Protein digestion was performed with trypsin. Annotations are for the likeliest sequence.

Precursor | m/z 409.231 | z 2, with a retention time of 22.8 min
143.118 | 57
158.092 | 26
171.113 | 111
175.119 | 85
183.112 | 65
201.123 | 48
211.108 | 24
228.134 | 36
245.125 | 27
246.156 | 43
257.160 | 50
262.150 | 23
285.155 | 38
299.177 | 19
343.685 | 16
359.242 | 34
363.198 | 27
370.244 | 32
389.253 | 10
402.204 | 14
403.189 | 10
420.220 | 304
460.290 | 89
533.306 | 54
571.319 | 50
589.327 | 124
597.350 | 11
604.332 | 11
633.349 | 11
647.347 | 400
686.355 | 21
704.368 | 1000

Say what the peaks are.
143.118: a2+
158.092: y1-NH3+
171.113: b2+
175.119: y1+
228.134: b3+
245.125: y2-NH3+
257.160: a4+
262.150: y2+
285.155: b4+
343.685: y8-H2O++
363.198: y3+
403.189: y4-NH3+
420.220: y4+
533.306: y5+
647.347: y7+
686.355: y8-H2O+
704.368: y8+

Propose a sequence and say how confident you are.
- LGGGLGTSR, 0.99